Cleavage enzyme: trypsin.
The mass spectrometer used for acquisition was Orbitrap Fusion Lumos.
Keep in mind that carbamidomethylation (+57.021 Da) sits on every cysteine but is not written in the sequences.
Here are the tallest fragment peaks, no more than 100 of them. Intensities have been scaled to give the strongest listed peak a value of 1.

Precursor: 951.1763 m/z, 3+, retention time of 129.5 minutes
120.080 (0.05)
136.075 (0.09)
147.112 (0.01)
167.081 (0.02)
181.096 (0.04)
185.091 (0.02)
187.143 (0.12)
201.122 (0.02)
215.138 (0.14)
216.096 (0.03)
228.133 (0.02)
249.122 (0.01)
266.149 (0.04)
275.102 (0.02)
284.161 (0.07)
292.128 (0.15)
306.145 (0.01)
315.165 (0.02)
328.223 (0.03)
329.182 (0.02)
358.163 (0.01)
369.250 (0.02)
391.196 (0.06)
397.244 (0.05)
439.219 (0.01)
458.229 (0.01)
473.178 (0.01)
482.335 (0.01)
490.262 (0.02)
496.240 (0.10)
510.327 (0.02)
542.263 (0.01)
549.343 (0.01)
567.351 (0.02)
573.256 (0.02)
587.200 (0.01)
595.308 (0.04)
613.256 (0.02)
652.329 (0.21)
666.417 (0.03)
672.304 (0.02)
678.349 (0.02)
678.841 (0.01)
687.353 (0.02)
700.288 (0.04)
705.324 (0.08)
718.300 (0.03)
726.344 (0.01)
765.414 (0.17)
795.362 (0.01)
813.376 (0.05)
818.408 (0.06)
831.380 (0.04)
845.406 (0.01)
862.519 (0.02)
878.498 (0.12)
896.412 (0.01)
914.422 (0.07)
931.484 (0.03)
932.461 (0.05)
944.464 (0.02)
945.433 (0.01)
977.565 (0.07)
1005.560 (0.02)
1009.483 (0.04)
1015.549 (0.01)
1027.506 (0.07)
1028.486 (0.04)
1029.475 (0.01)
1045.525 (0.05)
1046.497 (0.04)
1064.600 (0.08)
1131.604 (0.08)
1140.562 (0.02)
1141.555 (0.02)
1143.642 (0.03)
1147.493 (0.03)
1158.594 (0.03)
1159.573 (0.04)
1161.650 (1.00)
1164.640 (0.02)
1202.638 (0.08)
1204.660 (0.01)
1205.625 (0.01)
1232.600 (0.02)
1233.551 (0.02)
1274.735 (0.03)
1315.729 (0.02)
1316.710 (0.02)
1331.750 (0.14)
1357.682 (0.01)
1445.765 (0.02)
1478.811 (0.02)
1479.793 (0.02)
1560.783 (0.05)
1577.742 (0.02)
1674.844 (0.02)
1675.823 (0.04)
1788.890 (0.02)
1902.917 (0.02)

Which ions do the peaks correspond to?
{"y1 +K": 147.112, "y3 +YE": 439.219, "y4 +G": 496.240, "y5 +V": 595.308, "y6 +G": 652.329, "y7 +L": 765.414, "y8 +I": 878.498, "y9 +V": 977.565, "y10 +S": 1064.600, "y11 +P": 1161.650, "y12 +I": 1274.735, "y13 +G": 1331.750, "y14 +F": 1478.811, "b2 +TI": 215.138, "b3 +I": 328.223, "b10": 845.406, "b13 +SII": 1158.594, "y11-H2O": 1143.642, "b4-H2O": 397.244, "b11-H2O": 914.422, "b12-H2O": 1027.506, "a2": 187.143, "int PS-H2O": 167.081, "int PS": 185.091, "int IS": 201.122, "int NT": 216.096, "int IN": 228.133, "int TF": 249.122, "int PSV-H2O": 266.149, "int PSV": 284.161, "int TFG": 306.145, "int ISGG": 315.165, "int INT": 329.182, "int PSVIL": 510.327, "int PSVILG": 567.351, "immonium F": 120.080, "immonium Y": 136.075}

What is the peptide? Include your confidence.
TIISGGGSDGSIINTFGIPSVILGVGYEK
Confidence: 0.99